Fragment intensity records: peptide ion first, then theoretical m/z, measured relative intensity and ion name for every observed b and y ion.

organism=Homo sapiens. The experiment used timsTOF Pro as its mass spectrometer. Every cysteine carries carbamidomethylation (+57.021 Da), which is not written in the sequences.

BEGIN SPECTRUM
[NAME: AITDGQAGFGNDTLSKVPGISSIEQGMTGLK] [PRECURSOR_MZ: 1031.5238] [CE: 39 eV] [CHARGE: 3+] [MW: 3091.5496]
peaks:
458.225[417] [b5] / 586.283[397] [b6] / 606.328[67] [y6] / 657.320[407] [b7] /
709.371[500] [y14²⁺] / 714.342[397] [b8] / 758.906[299] [y15²⁺] / 788.884[402] [b16²⁺] /
838.418[351] [b17²⁺] / 863.429[283] [y8] / 866.469[459] [y17²⁺] / 886.944[438] [b18²⁺] /
1015.513[423] [b21²⁺] / 1031.048[1000] [y20²⁺] / 1032.474[526] [b11] / 1116.581[510] [y22²⁺] /
1218.626[309] [y24²⁺] / 1254.144[361] [y25²⁺] / 1318.173[448] [y26²⁺] / 1338.153[376] [b27²⁺] /
1417.736[170] [y14] / 1576.760[304] [b16]
END SPECTRUM

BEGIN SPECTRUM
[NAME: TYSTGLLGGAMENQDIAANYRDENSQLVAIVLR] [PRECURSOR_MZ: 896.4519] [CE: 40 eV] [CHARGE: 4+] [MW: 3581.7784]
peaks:
288.203[866] [y2] / 352.150[652] [b3] / 387.271[607] [y3] / 500.355[554] [y4] /
571.393[536] [y5] / 623.304[893] [b6] / 670.461[1000] [y6] / 736.388[268] [b7] /
756.928[911] [y13²⁺] / 793.409[464] [b8] / 921.468[241] [b10] / 931.000[723] [y16²⁺] /
966.518[920] [y17²⁺] / 1023.061[723] [y18²⁺] / 1052.508[625] [b11] / 1356.748[705] [y12]
END SPECTRUM

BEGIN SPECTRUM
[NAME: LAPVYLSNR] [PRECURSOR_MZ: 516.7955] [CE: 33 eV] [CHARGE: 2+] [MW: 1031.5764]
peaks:
376.194[655] [y3] / 489.278[1000] [y4] / 652.341[727] [y5] / 751.410[754] [y6] /
848.462[854] [y7]
END SPECTRUM

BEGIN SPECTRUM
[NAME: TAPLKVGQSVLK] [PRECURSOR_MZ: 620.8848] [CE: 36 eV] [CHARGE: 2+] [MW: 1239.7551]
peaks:
383.229[833] [b4] / 574.356[349] [y5] / 610.392[444] [b6] / 631.377[643] [y6] /
730.446[635] [y7] / 858.541[1000] [y8] / 882.504[310] [b9] / 971.625[349] [y9] /
981.573[167] [b10] / 1068.678[357] [y10]
END SPECTRUM

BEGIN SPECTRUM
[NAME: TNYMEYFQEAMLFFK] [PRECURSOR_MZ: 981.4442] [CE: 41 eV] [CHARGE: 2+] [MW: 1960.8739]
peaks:
379.161[1000] [b3] / 441.250[570] [y3] / 510.202[500] [b4] / 639.244[766] [b5] /
685.374[391] [y5] / 756.411[320] [y6] / 802.308[484] [b6] / 885.454[430] [y7] /
1013.512[570] [y8] / 1160.581[180] [y9] / 1583.727[422] [y12]
END SPECTRUM

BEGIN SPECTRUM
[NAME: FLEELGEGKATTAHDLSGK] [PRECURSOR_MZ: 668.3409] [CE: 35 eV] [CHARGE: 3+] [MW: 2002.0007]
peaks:
291.166[836] [y3] / 390.202[680] [b3] / 502.258[562] [b9²⁺] / 519.245[281] [b4] /
588.301[516] [b11²⁺] / 593.315[953] [y12²⁺] / 656.336[867] [y6] / 657.836[531] [y13²⁺] /
686.347[1000] [y14²⁺] / 689.350[203] [b6] / 742.873[523] [b14²⁺] / 742.889[516] [y15²⁺] /
807.410[609] [y16²⁺] / 828.421[641] [y8] / 871.931[602] [y17²⁺] / 900.444[727] [b17²⁺] /
929.469[344] [y9] / 1000.506[156] [y10] / 1371.686[211] [y14]
END SPECTRUM

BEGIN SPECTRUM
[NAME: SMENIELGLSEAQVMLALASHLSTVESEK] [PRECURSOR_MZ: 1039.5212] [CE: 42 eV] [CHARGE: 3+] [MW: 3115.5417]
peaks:
348.122[973] [b3] / 575.249[514] [b5] / 591.298[725] [y5] / 594.299[771] [y11²⁺] /
704.292[468] [b6] / 779.378[716] [y7] / 808.422[661] [y15²⁺] / 817.376[413] [b7] /
957.504[771] [y18²⁺] / 987.482[385] [b9] / 1022.025[440] [y19²⁺] / 1065.541[1000] [y20²⁺] /
1122.083[569] [y21²⁺] / 1150.594[624] [y22²⁺] / 1207.136[615] [y23²⁺] / 1271.657[908] [y24²⁺] /
1328.199[468] [y25²⁺]
END SPECTRUM

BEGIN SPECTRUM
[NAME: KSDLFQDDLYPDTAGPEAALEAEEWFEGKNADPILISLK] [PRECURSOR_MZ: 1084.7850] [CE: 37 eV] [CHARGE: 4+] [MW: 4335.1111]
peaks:
531.759[287] [b9²⁺] / 591.314[74] [b5] / 769.854[672] [b13²⁺] / 783.534[312] [y7] /
833.883[664] [b15²⁺] / 834.399[787] [b7] / 949.426[574] [b8] / 1074.510[1000] [b20²⁺] /
1139.031[148] [b21²⁺] / 1151.602[82] [y20²⁺] / 1225.573[484] [b10] / 1364.197[861] [y25²⁺] /
1437.653[164] [b12] / 1534.688[74] [b27²⁺] / 1556.280[647] [y29²⁺]
END SPECTRUM

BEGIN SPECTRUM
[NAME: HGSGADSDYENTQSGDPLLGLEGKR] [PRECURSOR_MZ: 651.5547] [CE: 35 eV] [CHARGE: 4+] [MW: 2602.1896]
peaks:
282.120[400] [b3] / 330.195[886] [y6²⁺] / 339.141[638] [b4] / 360.235[905] [y3] /
489.278[791] [y4] / 491.806[486] [y9²⁺] / 612.237[609] [b7] / 621.346[1000] [y12²⁺] /
659.383[800] [y6] / 685.375[743] [y13²⁺] / 725.279[86] [b14²⁺] / 727.264[647] [b8] /
735.899[743] [y14²⁺] / 772.468[952] [y7] / 885.552[867] [y8] / 890.328[943] [b9] /
982.604[600] [y9] / 1019.370[209] [b10] / 1097.631[628] [y10] / 1133.413[524] [b11] /
1154.653[486] [y11] / 1449.551[609] [b14]
END SPECTRUM

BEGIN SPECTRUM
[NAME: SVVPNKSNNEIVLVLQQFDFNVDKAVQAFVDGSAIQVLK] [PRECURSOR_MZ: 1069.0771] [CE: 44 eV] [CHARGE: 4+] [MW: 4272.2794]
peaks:
260.197[525] [y2] / 359.265[228] [y3] / 487.324[218] [y4] / 535.267[416] [b10²⁺] /
588.835[277] [y11²⁺] / 591.809[386] [b11²⁺] / 600.408[495] [y5] / 641.344[401] [b12²⁺] /
671.445[431] [y6] / 688.383[1000] [y13²⁺] / 697.886[777] [b13²⁺] / 712.399[426] [b7] /
747.420[302] [b14²⁺] / 758.477[337] [y7] / 803.962[371] [b15²⁺] / 815.499[530] [y8] /
826.442[436] [b8] / 894.996[436] [y17²⁺] / 930.525[664] [y9] / 932.020[64] [b17²⁺] /
944.531[307] [y18²⁺] / 1005.555[119] [b18²⁺] / 1029.594[515] [y10] / 1063.068[376] [b19²⁺] /
1069.527[243] [b10] / 1075.086[544] [y20²⁺] / 1132.600[391] [y21²⁺] / 1176.662[243] [y11] /
1182.611[144] [b11] / 1193.624[282] [b21²⁺] / 1206.134[564] [y22²⁺] / 1243.158[297] [b22²⁺] /
1247.699[223] [y12] / 1270.163[446] [y23²⁺] / 1334.193[173] [y24²⁺] / 1364.719[149] [b24²⁺] /
1375.758[233] [y13] / 1390.734[431] [y25²⁺] / 1394.764[124] [b13] / 1449.772[243] [b26²⁺] /
1493.832[337] [b14]
END SPECTRUM